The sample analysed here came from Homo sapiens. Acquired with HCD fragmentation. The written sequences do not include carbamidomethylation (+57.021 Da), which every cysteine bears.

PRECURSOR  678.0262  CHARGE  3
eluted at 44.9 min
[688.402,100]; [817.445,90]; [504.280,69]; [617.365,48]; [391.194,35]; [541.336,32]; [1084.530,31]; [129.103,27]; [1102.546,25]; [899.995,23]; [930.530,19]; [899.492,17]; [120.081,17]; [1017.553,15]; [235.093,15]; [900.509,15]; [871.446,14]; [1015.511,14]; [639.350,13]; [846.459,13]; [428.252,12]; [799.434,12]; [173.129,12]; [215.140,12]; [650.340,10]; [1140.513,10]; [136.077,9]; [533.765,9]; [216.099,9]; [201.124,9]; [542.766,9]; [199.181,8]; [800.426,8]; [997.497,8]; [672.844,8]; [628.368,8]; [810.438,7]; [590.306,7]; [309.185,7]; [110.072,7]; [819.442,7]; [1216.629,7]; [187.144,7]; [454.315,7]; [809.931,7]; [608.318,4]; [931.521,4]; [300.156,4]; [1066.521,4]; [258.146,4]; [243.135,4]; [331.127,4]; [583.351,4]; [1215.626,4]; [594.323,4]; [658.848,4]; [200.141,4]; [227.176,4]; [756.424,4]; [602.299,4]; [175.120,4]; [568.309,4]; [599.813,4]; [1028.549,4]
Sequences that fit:
* KEGLISQDGSSLEALLRTD - 99%
Modifications: none | Molecular formula: C85H146N24O33 | Observed mass: 2031.057 Da | Stretches of unproven order: K1-E2, G3-L4, D8-S10, T18-D19
Ion assignments:
[688.402,100] (y6+); [817.445,90] (y7+); [504.280,69] (y4+); [617.365,48] (y5+); [391.194,35] (y3+); [541.336,32] (b5+); [1084.530,31] (b11-H2O+); [129.103,27] (unknown); [1102.546,25] (b11+); [899.995,23] (b17++ 13C); [930.530,19] (y8+); [899.492,17] (b17++); [120.081,17] (unknown); [1017.553,15] (y9+); [235.093,15] (y2+); [900.509,15] (unknown); [871.446,14] (unknown); [1015.511,14] (b10+); [639.350,13] (unknown); [846.459,13] (unknown); [428.252,12] (b4+); [799.434,12] (y7-H2O+); [173.129,12] (int IS-CO); [215.140,12] (int LE-CO); [650.340,10] (unknown); [1140.513,10] (unknown); [136.077,9] (unknown); [533.765,9] (unknown); [216.099,9] (int SQ); [201.124,9] (int IS); [542.766,9] (b11-H2O++); [199.181,8] (int LI-CO); [800.426,8] (y7-NH3+); [997.497,8] (b10-H2O+); [672.844,8] (b13++); [628.368,8] (b6+); [810.438,7] (unknown); [590.306,7] (unknown); [309.185,7] (y5++); [110.072,7] (unknown); [819.442,7] (unknown); [1216.629,7] (unknown); [187.144,7] (unknown); [454.315,7] (int ALLR); [809.931,7] (unknown); [608.318,4] (b12++); [931.521,4] (unknown); [300.156,4] (int EGL); [1066.521,4] (unknown); [258.146,4] (b2+); [243.135,4] (int LE); [331.127,4] (int SQD); [583.351,4] (unknown); [1215.626,4] (b12+); [594.323,4] (unknown); [658.848,4] (unknown); [200.141,4] (unknown); [227.176,4] (int LI); [756.424,4] (b7+); [602.299,4] (unknown); [175.120,4] (unknown); [568.309,4] (unknown); [599.813,4] (unknown); [1028.549,4] (unknown)